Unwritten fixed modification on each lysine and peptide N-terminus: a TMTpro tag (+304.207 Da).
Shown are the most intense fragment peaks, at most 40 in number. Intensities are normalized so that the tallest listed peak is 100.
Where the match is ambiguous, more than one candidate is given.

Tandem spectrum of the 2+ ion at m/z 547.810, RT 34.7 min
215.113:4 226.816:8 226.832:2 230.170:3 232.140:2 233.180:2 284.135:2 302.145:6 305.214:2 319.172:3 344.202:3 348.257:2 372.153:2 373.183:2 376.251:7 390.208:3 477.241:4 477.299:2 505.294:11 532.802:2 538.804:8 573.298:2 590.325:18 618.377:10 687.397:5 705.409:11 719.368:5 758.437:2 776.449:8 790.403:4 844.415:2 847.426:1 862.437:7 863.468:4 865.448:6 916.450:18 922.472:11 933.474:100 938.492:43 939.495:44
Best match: AELSASGR [0.99]
Mods: only the fixed ones
Formula: C39[13C]7H80N12[15N]2O16
Source protein: Histidine ammonia-lyase (hutH, Q6MJM1)
Position in protein: 24-31
Measured neutral mass: 1093.605 Da
Order not fixed by the main ion series: G7-R8
Fragment ions:
  215.113 y2-NH3
  232.140 y2
  302.145 y3-NH3
  305.214 tag ion
  319.172 y3
  348.257 a1
  373.183 y4-NH3
  376.251 b1
  390.208 y4
  477.241 y5
  477.299 a2
  505.294 b2
  538.804 precursor-H2O^2+
  573.298 y6-NH3
  590.325 y6
  618.377 b3
  687.397 b4-H2O
  705.409 b4
  719.368 y7
  758.437 b5-H2O
  776.449 b5

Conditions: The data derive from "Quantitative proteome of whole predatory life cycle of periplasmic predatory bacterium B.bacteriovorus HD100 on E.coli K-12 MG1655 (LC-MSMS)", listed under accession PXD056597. In terms of species, the sample is from Bdellovibrio bacteriovorus HD100. Proteins were proteolysed with trypsin. The measurements were made on Orbitrap Fusion Lumos.